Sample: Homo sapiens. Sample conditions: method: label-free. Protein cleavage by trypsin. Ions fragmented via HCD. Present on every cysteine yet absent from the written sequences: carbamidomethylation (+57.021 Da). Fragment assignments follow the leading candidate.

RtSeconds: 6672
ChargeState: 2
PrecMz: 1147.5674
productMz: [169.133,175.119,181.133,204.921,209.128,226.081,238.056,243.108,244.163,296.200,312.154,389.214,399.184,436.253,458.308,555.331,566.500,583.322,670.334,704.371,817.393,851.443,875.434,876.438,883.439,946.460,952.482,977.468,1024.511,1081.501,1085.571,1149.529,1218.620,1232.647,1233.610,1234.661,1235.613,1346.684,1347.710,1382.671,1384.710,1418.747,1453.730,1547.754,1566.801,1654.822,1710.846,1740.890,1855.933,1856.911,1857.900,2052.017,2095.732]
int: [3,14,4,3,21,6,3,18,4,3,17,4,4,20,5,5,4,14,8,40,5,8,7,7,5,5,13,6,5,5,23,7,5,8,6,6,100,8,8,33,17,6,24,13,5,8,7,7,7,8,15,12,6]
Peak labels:
y1	175.119
b2-NH3	226.081
b2	243.108
int. PVD	312.154
int. PVDS	399.184
y6	704.371
y7	851.443
y8	952.482
y10	1235.613
y11	1382.671
y12	1453.730
y13	1566.801
y15	1740.890
y16	1855.933
y18	2052.017
Proposed peptide: NQPVDSSLAFPWTFPFGIDR
Estimated probability: 99%
Formula: C108H152N26O30 | Theoretical neutral mass: 2293.1168 Da | Precursor error: +1.5 ppm | Matched intensity: 51% | Bond coverage: 11 of 19 | From protein: Zinc finger and BTB domain-containing protein 44 (ZBTB44, Q8NCP5) | Protein positions: 219-238 | Taxon: Homo sapiens | Residues whose order the peaks leave open: N1-Q2, P3-V4, P11-W12, P15-D19